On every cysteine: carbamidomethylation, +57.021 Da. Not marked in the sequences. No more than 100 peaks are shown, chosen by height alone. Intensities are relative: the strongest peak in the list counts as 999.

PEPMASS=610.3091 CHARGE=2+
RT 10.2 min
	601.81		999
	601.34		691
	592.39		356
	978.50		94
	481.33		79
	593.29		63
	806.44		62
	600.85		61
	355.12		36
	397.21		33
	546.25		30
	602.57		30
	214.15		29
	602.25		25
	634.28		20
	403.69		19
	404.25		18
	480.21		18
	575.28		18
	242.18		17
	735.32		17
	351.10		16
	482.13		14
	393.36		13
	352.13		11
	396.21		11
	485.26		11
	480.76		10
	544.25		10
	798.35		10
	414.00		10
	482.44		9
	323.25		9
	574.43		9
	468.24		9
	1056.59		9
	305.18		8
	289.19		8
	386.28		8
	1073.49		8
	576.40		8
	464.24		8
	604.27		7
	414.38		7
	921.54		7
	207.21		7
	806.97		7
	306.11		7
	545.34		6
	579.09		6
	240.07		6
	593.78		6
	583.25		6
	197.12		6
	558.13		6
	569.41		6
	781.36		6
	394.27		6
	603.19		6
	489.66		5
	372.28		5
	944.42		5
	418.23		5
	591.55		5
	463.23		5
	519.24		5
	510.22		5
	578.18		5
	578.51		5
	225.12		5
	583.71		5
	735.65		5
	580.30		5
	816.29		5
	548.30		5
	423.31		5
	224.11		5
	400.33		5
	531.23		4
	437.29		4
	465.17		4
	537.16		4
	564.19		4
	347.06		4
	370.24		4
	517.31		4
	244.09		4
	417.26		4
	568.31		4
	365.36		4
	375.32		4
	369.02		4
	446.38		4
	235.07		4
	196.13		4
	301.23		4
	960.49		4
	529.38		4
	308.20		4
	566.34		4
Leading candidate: QIGDATTEKEK
Assignment confidence: 99%
Molecular formula: C50H86N14O21
Calculated mass: 1218.6092 Da
Precursor mass error: -4.5 ppm
Backbone bonds with an ion: 4 of 10
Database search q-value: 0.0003
Neutral mass: 1218.604 Da
Explained peaks: 601.34 = precursor-H2O++, 978.50 = y9, 806.44 = y7, 397.21 = b4-NH3, 546.25 = y10++, 214.15 = a2, 634.28 = y5

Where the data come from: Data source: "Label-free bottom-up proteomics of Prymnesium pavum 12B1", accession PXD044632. Sampled organism(s): Prymnesium parvum. Recorded for this sample: strain: 12B1; material: lyophilized cell pellet; extract: tryptic peptides (urea/SDS lysate). Digestion protease: trypsin. Instrument used: Orbitrap Fusion. Fragmentation used: CID. Fragment masses are of low resolution, good to about 0.5 m/z.